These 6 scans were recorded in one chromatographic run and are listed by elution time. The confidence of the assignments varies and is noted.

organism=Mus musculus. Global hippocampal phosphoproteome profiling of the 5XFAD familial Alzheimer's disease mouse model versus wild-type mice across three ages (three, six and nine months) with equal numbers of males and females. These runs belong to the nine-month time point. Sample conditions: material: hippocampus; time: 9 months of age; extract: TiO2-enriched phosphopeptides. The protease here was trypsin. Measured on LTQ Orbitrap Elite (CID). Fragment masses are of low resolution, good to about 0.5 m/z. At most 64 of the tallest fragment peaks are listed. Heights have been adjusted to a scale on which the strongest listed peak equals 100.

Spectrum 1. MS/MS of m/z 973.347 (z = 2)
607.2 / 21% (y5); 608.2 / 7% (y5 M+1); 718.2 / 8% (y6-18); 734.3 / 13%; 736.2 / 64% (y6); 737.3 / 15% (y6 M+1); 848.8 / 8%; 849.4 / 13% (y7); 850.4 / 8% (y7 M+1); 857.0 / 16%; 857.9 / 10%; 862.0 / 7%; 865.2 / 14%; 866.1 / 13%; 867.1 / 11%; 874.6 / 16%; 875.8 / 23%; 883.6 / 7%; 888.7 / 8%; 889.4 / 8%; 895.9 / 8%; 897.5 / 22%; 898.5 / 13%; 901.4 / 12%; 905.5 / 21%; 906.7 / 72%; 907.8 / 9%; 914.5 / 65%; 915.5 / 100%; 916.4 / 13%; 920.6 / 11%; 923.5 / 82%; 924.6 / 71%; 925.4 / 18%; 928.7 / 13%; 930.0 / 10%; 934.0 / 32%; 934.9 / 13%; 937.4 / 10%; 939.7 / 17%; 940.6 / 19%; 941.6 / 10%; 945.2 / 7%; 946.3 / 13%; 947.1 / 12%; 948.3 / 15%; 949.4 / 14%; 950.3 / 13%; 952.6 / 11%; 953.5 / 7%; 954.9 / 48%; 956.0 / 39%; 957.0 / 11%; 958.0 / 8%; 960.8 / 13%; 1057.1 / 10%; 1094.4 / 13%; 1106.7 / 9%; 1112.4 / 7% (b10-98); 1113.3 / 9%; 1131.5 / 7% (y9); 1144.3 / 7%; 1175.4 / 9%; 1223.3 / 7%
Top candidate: ESS(+79.97)ESTNT(+79.97)TIEDEDTK (confidence 20%) or ESSES(+79.97)TNT(+79.97)TIEDEDTK (confidence 15%) or ESS(+79.97)ESTNTT(+79.97)IEDEDTK (confidence 10%) or ESSES(+79.97)TNTT(+79.97)IEDEDTK (confidence 10%)

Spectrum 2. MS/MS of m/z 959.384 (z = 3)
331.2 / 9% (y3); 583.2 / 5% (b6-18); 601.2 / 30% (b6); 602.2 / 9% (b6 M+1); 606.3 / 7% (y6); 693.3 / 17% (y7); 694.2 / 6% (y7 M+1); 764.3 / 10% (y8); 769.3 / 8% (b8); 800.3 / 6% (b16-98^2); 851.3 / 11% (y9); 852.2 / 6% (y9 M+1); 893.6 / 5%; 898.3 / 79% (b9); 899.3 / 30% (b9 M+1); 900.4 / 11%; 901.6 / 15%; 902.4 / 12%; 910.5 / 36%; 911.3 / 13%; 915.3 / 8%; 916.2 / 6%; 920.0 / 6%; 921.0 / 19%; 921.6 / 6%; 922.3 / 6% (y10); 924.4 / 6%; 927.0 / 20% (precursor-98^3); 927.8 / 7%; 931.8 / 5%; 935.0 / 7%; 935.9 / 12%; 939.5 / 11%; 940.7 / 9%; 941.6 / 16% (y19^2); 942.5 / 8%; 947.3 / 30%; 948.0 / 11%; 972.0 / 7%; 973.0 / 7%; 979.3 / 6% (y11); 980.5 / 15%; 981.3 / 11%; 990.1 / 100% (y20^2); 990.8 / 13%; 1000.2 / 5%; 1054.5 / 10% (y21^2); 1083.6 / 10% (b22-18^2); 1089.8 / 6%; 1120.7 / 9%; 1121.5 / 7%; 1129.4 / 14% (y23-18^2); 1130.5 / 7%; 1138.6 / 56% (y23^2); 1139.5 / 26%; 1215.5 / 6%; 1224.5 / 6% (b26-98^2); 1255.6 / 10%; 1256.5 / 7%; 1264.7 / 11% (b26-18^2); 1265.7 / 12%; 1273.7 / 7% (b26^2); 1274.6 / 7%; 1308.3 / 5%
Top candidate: EAAEAEPAEPS(+79.97)S(+79.97)PAAEAEGASASSTSSPK (confidence 85%)
Molecular formula: C110H176N30O56P2
Intensity explained: 55%
Species: Mus musculus
Residues whose order the peaks leave open: E1-E6, P7-A8, S11-E18, S24-S26, S27-K29

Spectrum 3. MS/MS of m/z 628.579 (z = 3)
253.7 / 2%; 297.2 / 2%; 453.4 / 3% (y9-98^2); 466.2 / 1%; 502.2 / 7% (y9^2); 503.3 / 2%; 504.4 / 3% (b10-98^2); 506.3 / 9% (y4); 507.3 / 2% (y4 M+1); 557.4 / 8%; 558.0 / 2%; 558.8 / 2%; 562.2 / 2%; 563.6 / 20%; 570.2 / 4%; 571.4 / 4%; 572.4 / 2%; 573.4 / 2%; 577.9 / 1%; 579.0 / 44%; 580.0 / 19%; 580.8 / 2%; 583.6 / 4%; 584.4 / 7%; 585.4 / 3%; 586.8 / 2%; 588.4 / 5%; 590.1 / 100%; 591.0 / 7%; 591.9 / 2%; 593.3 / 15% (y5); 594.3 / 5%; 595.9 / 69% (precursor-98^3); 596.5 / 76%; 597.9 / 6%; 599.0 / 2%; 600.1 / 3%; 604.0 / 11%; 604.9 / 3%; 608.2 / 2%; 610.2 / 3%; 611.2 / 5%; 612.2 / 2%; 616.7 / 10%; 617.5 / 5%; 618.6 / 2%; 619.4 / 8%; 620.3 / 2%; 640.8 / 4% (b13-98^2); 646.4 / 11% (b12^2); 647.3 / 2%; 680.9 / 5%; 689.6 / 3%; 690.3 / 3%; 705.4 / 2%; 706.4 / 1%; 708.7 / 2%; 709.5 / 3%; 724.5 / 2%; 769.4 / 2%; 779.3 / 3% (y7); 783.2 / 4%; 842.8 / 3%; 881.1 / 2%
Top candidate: THSTS(+79.97)SSIGS(+79.97)GESPFSR (confidence 45%) or THSTSS(+79.97)SIGS(+79.97)GESPFSR (confidence 25%) or THS(+79.97)TSSSIGS(+79.97)GESPFSR (confidence 15%) or THSTSSS(+79.97)IGS(+79.97)GESPFSR (confidence 10%)
Species: Mus musculus

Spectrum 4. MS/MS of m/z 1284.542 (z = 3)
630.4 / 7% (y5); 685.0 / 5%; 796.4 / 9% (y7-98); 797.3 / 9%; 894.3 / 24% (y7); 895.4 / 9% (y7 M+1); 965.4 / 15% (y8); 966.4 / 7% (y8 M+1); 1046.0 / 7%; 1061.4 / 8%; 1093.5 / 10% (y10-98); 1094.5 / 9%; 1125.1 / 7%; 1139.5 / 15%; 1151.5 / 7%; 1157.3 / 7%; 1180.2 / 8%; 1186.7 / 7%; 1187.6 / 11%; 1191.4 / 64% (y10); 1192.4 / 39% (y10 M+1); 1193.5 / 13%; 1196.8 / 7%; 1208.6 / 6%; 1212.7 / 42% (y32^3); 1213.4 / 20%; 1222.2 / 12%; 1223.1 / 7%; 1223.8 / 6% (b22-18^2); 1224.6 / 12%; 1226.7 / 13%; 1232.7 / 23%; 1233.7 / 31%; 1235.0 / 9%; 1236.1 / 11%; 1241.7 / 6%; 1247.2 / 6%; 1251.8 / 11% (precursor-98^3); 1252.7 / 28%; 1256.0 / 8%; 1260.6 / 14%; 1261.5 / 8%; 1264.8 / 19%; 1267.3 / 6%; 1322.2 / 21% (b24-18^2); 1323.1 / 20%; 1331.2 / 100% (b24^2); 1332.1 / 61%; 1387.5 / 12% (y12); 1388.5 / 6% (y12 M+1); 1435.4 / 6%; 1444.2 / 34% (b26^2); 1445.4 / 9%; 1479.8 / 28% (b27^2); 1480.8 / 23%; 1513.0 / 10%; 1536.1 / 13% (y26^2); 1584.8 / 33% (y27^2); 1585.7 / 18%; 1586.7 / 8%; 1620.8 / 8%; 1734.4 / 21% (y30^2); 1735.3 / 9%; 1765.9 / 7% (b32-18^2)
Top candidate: TDPAPMAPPPRGEEEEEEEEDEPVPEAPS(+79.97)PTQER (confidence 85%)
Molecular formula: C157H240N41O68PS
Intensity explained: 49%
Species: Mus musculus
Residues whose order the peaks leave open: T1-D2, P3-A4, P5-A7, P9-E22, P23-V24, P25-E26, P28-S29, P30-R34

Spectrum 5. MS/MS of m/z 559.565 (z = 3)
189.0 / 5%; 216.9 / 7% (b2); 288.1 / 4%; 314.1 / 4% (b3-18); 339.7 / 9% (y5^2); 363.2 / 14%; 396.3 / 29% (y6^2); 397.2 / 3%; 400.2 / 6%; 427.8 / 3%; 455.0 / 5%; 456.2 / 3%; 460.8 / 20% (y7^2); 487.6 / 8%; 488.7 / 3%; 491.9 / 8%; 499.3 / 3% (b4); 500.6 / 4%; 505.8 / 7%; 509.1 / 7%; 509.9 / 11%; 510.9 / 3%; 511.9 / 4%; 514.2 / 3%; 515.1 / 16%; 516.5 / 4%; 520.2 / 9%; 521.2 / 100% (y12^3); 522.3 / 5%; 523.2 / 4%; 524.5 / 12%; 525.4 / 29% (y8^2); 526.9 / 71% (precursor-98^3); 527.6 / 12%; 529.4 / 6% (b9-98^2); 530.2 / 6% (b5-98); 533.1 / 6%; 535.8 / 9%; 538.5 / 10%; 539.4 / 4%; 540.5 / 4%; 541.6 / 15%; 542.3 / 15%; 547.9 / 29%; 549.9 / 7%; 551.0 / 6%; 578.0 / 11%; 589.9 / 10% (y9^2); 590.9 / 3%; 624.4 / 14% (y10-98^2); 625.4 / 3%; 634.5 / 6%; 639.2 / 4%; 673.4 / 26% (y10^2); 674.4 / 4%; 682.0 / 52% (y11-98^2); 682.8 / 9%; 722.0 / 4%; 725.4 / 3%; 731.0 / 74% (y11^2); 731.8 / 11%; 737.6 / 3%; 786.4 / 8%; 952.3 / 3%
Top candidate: DTDS(+79.97)EEEIREAFR (confidence 99%)
Molecular formula: C65H102N19O31P
Intensity explained: 57%
Residues whose order the peaks leave open: R9-R13

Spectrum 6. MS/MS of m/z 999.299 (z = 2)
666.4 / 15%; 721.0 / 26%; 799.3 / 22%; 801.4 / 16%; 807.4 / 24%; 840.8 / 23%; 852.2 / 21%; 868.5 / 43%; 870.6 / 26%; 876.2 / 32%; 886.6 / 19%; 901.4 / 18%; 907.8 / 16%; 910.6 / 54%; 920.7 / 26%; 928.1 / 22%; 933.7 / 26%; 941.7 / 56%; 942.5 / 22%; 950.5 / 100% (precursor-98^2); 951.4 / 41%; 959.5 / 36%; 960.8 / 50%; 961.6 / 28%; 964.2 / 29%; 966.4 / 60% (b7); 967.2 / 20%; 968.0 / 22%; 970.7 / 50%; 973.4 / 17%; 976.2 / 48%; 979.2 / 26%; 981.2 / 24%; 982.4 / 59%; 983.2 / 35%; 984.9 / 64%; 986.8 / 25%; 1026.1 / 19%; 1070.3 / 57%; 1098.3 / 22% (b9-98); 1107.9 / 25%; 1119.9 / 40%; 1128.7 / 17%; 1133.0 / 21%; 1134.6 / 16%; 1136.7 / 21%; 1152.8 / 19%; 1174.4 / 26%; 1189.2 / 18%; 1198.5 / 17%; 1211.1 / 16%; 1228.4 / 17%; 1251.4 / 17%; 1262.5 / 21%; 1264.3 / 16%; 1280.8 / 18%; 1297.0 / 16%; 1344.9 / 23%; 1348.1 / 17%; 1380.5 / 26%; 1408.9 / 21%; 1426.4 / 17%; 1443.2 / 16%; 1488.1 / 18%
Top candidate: EES(+79.97)EES(+79.97)DDDM(+15.99)GFGLFD (confidence 90%)
Molecular formula: C75H106N16O42P2S
Intensity explained: 10%
Residues whose order the peaks leave open: E1-D7, D8-D16